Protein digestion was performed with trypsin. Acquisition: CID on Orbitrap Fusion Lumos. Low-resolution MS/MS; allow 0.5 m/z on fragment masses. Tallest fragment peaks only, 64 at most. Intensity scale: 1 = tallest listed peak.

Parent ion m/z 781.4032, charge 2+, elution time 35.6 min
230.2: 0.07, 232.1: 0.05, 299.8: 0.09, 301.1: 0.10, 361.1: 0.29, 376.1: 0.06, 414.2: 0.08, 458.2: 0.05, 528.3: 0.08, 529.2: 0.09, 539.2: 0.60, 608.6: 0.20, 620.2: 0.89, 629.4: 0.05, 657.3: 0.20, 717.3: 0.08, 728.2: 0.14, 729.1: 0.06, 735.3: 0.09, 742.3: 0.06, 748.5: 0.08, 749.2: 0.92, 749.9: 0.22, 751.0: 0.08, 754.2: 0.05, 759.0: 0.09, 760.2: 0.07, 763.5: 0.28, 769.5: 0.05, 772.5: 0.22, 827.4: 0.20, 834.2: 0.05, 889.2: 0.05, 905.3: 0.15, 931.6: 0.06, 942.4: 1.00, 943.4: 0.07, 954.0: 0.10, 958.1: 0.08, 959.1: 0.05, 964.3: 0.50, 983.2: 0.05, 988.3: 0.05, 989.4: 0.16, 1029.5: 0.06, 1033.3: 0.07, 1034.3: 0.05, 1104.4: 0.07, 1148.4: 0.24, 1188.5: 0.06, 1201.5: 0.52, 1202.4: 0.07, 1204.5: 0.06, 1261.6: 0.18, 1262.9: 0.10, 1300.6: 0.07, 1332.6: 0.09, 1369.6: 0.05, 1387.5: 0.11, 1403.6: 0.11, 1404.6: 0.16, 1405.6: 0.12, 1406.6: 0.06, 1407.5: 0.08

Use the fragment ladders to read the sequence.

Precursor: m/z 781.4032; charge: 2+; neutral mass: 1560.792 Da.

y series, reading in from the C-terminus, initial value water plus a proton (19.018):
y ion 361.1: +342.1 = perhaps R + W (order unknown)
y ion 620.2: +259.1 = perhaps C(+57.02) + V, or M + Q (order unknown)
y ion 735.3: +115.1 = D
y ion 834.2: +98.9 = V
y ion 905.3: +71.1 = A
y ion 1148.4: +243.1 = perhaps D + Q, or E + N, or G + W, or R + S (order unknown)
y ion 1261.6: +113.2 = L/I
Intact peptide (MH+) less the final y ion: 300.2 = A with the terminal +229.16

b series (read from the N-terminus; start 1.007, a proton):
b1 301.1: +300.1 = A with the terminal +229.16
b2 414.2: +113.1 = L/I
b3 528.3: +114.1 = N
b4 657.3: +129.0 = E
b5 728.2: +70.9 = A
b6 827.4: +99.2 = V
b7 942.4: +115.0 = D
b8 1029.5: +87.1 = S
b10 1201.5: +172.0 = perhaps A + T, or D + G (order unknown)
b11 1300.6: +99.1 = V
b12 1387.5: +86.9 = S
Difference between MH+ less water and the last b ion: 156.3 = R

Sequence with mass gaps: [TMT6plex]-ALNEAVDS{172.0}VSR. Read L as L or I.

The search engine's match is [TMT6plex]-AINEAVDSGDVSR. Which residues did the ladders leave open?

The gap of 172.0 is GD, calculated 172.048.
The whole peptide comes to 1560.795 Da, against 1560.792 measured.

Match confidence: confident
Identified fragments: b7 (942.4), y6 (620.2), b10 (1201.5), y3 (361.1), y11 (1148.4), p-H2O^2 (772.5), b6 (827.4), b4 (657.3), y12 (1261.6), y9 (905.3), b5 (728.2), b12 (1387.5), b1 (301.1), y7 (735.3), b2 (414.2), y7-H2O (717.3), b3 (528.3), b7 iso1 (943.4), b10 iso1 (1202.4), b11 (1300.6), b8 (1029.5), b5 iso1 (729.1), a4 (629.4), y4-H2O (458.2), b12-H2O (1369.6), y8 (834.2)